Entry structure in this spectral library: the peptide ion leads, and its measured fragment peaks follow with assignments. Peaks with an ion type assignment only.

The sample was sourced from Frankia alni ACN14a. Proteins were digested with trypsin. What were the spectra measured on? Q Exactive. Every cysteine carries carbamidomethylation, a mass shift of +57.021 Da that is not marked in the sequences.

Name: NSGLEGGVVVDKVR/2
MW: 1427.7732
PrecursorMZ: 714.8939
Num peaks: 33
143.117 7 GL-28 internal
171.112 7 GL internal
174.087 14 a2
175.120 25 y1
184.071 7 b2-18
202.082 63 b2
241.093 10 b3-18
242.075 6 b3-17
244.128 12 DK internal
258.143 6 SGL internal
259.104 67 b3
274.185 6 y2
344.192 14 a4
372.187 15 b4
402.285 25 y3
464.781 10 y9(2+)
501.226 5 b5
517.310 12 y4
529.301 10 y10(2+)
585.840 7 y11(2+)
614.358 20 y12(2+)
616.380 20 y5
657.875 14 y13(2+)
697.319 7 b8-17
705.878 8 parent-18(2+)
706.383 12 parent-17(2+)
814.505 8 y7
871.536 24 y8
928.558 100 y9
1039.585 9 y10-18
1057.600 79 y10
1170.687 10 y11
1227.706 14 y12
How sure: 0.99

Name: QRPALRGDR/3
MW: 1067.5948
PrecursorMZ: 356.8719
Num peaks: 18
84.045 11 immonium Q-17
86.097 20 immonium L/I
112.087 19 immonium R-17
175.119 54 y1
243.624 7 y4-17(2+)
262.153 16 y7(3+)
268.140 19 b2-17
344.199 15 y6(2+)
347.168 22 y3
350.869 48 parent-18(3+)
351.199 62 parent-17(3+)
384.212 8 y7-17(2+)
392.725 100 y7(2+)
436.233 12 b4-17
447.750 21 b8(2+)
453.257 12 b4
462.262 6 y8-17(2+)
486.243 11 y4-17
How sure: 0.99

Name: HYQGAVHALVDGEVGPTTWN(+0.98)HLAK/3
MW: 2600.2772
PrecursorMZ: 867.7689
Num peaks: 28
273.134 20 a2
301.130 38 b2
397.190 60 b7(2+)
411.178 11 b3-18
432.709 100 b8(2+)
468.294 36 y4
489.251 55 b9(2+)
538.785 25 b10(2+)
583.322 17 y5
596.299 29 b11(2+)
624.809 12 b12(2+)
656.315 33 b6
689.331 54 b13(2+)
738.864 12 b14(2+)
767.374 11 b15(2+)
769.403 10 y6
793.377 10 b7
864.409 12 b8
977.499 12 b9
1068.551 26 y9
1107.557 10 y10-18
1125.573 47 y10
1224.640 12 y11
1232.616 12 y23(2+)
1377.653 11 b13
1410.709 15 y13
1525.736 22 y14
1624.812 11 y15
How sure: 0.99